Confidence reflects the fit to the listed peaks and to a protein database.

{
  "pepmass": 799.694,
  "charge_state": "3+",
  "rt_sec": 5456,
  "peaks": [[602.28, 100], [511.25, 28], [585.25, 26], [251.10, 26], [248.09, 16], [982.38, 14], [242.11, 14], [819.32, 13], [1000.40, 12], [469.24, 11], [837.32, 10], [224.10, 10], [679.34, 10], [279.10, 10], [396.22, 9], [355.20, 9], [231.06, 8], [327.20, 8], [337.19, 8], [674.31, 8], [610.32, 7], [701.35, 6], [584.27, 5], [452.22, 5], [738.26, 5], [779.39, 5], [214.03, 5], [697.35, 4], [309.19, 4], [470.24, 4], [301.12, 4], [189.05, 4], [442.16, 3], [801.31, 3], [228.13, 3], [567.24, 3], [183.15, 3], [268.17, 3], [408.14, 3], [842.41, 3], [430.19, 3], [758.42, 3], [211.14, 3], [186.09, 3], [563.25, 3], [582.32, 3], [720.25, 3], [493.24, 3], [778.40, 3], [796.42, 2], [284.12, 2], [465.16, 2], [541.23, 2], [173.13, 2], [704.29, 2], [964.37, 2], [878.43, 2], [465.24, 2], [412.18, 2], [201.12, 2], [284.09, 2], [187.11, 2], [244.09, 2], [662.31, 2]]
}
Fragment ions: 173.13 (int(SL-CO)), 183.15 (int(PL-CO)), 186.09 (int(GQ)), 187.11 (int(VS)), 201.12 (int(SL)), 211.14 (int(PL)), 224.10 (int(PGS-H2O)), 228.13 (int(LN)), 231.06 (y2-NH3), 242.11 (int(PGS)), 244.09 (int(QD)), 248.09 (y2), 251.10 (a2), 268.17 (int(PLG)), 279.10 (b2), 301.12 (int(GQD)), 355.20 (int(PGSL)), 396.22 (int(PLGQ)), 408.14 (b3), 430.19 (y4-H2O), 465.16 (b4), 469.24 (int(PGSLN)), 511.25 (int(PLGQD)), 584.27 (y6-H2O), 585.25 (y6-NH3), 602.28 (y6), 610.32 (int(PLGQDV)), 701.35 (y7), 720.25 (b7-H2O), 738.26 (b7), 819.32 (b8-H2O), 837.32 (b8), 982.38 (b9-H2O), 1000.40 (b9)
Putative IDs:
1. DYEGTGDVYPLGQDVSVPGSLND, probability 90%
Elemental formula: C103H153N25O41
Intensity explained: 78%
Backbone bonds with an ion: 9 of 22
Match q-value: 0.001
Protein's organism: Sordaria macrospora
Specificity: one end was not made by the enzyme

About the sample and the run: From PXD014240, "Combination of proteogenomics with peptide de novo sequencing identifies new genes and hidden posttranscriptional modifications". Material from Sordaria macrospora was analysed. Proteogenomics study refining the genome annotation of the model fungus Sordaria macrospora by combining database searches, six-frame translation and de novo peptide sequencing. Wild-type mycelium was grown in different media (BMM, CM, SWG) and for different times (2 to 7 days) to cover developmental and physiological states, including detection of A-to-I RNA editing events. Sample conditions: strain: R19027 (wild type); genotype: wild type; genome: PRJNA391581; material: mycelium; time: 7 days; medium: BMM liquid medium; method: trypsin digestion, pH 8. The proteins had been digested by trypsin.